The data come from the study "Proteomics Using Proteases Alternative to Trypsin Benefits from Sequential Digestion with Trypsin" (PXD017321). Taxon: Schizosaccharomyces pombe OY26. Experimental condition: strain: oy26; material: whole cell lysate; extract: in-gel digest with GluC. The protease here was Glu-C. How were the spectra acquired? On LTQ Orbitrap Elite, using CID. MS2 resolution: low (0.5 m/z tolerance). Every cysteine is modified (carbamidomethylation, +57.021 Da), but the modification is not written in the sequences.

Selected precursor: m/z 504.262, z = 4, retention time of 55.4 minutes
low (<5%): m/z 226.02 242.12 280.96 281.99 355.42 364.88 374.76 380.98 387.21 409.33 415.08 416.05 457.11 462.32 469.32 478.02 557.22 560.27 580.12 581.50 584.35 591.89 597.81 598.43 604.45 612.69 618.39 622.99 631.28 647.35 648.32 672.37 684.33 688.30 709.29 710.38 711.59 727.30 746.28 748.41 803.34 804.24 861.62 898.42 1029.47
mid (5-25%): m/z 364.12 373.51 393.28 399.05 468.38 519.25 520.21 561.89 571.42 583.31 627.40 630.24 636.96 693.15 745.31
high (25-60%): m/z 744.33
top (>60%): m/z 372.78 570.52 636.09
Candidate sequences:
* LKILDQKGNEMPQGKEGE (0.99)
Modified residues: none
Share of listed intensity explained: 69%
Cleavages seen: 10 of 17
Protein: Oxalate--CoA ligase (pcs60, O74976)
Protein's organism: Schizosaccharomyces pombe
Neutral mass: 2013.019 Da
Residues whose order the peaks leave open: L1-K2, K7-E10, K15-E18
Assigned peaks: 462.32 -> y4 | 519.25 -> y5 | 647.35 -> y6 | 744.33 -> y7 | 372.78 -> y7++ | 242.12 -> b2 | 355.42 -> b3 | 468.38 -> b4 | 583.31 -> b5 | 711.59 -> b6 | 570.52 -> b10++ | 636.09 -> b11++ | 684.33 -> b12++ | 748.41 -> b13++ | 630.24 -> y6-NH3 | 469.32 -> b4 isotope | 520.21 -> y5 isotope | 584.35 -> b5 isotope | 631.28 -> y6-NH3 isotope | 648.32 -> y6 isotope | 745.31 -> y7 isotope